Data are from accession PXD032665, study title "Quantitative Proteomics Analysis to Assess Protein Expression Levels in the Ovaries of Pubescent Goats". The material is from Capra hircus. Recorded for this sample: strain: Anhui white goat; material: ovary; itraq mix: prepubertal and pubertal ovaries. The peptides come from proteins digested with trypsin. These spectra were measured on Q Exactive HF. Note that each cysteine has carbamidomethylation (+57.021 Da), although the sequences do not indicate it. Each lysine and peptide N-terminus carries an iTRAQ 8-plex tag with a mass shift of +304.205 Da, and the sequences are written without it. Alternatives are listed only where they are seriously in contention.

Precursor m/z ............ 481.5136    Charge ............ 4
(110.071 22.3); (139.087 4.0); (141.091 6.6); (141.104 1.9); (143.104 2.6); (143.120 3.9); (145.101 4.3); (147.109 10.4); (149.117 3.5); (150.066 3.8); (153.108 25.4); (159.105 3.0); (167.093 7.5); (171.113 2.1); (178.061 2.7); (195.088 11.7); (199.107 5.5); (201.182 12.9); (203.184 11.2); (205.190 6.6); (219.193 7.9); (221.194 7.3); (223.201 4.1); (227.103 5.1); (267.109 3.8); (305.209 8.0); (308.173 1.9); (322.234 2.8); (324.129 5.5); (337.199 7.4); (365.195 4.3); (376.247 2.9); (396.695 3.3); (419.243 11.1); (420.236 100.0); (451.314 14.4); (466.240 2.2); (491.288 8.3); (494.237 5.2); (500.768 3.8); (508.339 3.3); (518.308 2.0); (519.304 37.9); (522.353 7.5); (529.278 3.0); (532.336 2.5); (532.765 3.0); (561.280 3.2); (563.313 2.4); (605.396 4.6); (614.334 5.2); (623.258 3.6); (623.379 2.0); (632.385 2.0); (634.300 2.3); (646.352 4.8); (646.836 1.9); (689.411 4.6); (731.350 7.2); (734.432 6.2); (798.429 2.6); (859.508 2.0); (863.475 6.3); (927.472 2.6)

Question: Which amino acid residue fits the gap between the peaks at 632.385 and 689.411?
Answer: gap=57.026; residue=glycine (G); residue mass=57.021

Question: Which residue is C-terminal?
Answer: Lysine, K.

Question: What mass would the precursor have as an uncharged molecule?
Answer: 1922.025 Da, calculated as (m/z − 1.00728) × 4.

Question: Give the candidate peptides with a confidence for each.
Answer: DVLGLGHEEM[+15.9949]AK
Probability correct: 0.99

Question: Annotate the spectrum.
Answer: 451.314 is y1, 522.353 is y2, 798.429 is y4, 927.472 is y5, 532.765 is y6^2+, 561.280 is y7^2+, 420.236 is b1, 519.304 is b2, 632.385 is b3, 689.411 is b4, 859.508 is b6, 563.313 is b8^2+, 734.432 is y4-CH4SO, 863.475 is y5-CH4SO, 500.768 is y6-CH4SO^2+, 529.278 is y7-CH4SO^2+, 167.093 is int(GH-CO), 171.113 is int(LG), 195.088 is int(GH), 267.109 is int(HE), 324.129 is int(GHE), 110.071 is H immonium, 305.209 is intact tag

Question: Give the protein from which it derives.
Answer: 6-phosphogluconate dehydrogenase, decarboxylating (PGD, A0A452G6D2), residues 197 to 208.

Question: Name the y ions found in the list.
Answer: y1, y2, y4, y5, y6 and y7.